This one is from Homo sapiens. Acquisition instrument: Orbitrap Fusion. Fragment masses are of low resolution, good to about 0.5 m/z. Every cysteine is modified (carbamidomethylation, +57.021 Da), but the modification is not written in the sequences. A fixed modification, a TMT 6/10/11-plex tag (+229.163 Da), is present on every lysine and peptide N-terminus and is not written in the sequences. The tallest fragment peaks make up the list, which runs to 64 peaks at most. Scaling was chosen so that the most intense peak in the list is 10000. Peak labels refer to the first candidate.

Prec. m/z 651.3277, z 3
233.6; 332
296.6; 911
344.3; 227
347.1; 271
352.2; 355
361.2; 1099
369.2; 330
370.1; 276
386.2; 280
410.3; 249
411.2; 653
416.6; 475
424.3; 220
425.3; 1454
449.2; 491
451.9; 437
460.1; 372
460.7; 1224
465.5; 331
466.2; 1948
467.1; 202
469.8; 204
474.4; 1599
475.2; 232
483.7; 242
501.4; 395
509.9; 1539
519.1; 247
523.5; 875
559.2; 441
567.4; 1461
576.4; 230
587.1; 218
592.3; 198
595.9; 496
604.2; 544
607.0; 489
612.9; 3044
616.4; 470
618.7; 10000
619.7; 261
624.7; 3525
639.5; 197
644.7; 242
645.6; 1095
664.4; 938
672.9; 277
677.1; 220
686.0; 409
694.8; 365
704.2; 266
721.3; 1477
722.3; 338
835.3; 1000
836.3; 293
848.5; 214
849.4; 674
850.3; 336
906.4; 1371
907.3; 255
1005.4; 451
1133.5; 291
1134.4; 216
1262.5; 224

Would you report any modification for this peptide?
Yes, list phosphorylation on S3.

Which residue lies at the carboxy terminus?
Arginine (R).

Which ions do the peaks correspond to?
y3 +PPR	369.2
y4 +P	466.2
y4^2	233.6
y6 +PT	664.4
y8 +NG	835.3
y9 +A	906.4
y10 +V	1005.4
y12 +EQ	1262.5
b1 +R	386.2
b5^2	474.4
b8^2 +VAN	616.4
y4-NH3	449.2
b3-H3PO4	592.3
b3-H3PO4^2	296.6
b5-H3PO4	849.4
b5-H3PO4^2	425.3
b9-H3PO4^2	595.9
b11-H3PO4^2	694.8
y7^2 or b4-H3PO4^2	361.2
b6^2 or b2	523.5
y7 or b4-H3PO4	721.3
parent-H3PO4^3	618.7
parent-H2O^3	645.6
y4 13C	467.1
y8 13C	836.3
b5-H3PO4 13C	850.3
y9 13C	907.3

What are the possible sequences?
RHS[+79.9663]EQVANGPTPPPR (firm, 99%)

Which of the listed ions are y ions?
y3, y4, y6, y8, y9, y10 and y12.